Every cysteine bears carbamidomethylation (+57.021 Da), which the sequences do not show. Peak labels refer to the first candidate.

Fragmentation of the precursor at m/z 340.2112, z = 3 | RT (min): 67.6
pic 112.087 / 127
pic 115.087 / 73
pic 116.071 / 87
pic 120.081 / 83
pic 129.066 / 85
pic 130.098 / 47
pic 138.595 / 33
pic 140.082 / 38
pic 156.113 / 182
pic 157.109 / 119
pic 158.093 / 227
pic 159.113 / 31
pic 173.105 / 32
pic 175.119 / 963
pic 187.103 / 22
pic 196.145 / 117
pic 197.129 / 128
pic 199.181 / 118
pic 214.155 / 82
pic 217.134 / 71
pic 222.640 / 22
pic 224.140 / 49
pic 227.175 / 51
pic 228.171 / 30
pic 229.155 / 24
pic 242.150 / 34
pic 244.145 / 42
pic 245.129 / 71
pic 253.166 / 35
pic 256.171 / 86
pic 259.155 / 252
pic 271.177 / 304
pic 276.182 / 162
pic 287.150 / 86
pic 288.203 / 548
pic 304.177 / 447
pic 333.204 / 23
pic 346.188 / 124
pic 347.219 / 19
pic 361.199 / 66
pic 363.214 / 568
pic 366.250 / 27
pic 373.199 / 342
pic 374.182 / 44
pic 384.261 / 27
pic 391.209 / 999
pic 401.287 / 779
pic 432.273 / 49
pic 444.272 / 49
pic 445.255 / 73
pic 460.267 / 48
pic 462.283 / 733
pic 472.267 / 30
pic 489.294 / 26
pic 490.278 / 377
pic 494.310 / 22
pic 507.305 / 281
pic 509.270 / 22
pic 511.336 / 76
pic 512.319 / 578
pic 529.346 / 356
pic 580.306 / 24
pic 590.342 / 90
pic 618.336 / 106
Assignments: 175.119 [y(1)+]; 288.203 [y(2)+]; 401.287 [y(3)+]; 529.346 [y(4)+]; 304.177 [b(2)+]; 391.209 [b(3)+]; 490.278 [b(4)+]; 618.336 [b(5)+]; 157.109 [y(1)-H2O+]; 158.093 [y(1)-NH3+]; 271.177 [y(2)-NH3+]; 384.261 [y(3)-NH3+]; 511.336 [y(4)-H2O+]; 512.319 [y(4)-NH3+]; 287.150 [b(2)-NH3+]; 373.199 [b(3)-H2O+]; 374.182 [b(3)-NH3+]; 187.103 [b(3)-H2O++]; 472.267 [b(4)-H2O+]; 276.182 [a(2)+]; 363.214 [a(3)+]; 462.283 [a(4)+]; 590.342 [a(5)+]; 199.181 [internal-IL-CO]; 214.155 [internal-QI-CO]; 227.175 [internal-IL]; 242.150 [internal-QI]; 112.087 [immonium R-NH3]; 120.081 [immonium F]
First choice: RFSVQILR [confident, 99%]
Calculated monoisotopic mass: 1017.6083 Da
Share of listed intensity explained: 78%
Bond coverage: 6 of 7
Protein: Cytochrome P450 2F2 (Cyp2f2, P33267)
Protein positions: 126-133
Species: Mus musculus

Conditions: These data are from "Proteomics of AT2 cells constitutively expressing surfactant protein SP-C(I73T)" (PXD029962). The origin of the sample is Mus musculus. Experimental condition: strain: C57BL/6J; material: isolated lung alveolar type 2 cells; genotype: Sftpc I73T knock-in (I73T/CreERT). Protein digestion was performed with trypsin. MS/MS on Q Exactive HF, fragmentation by HCD.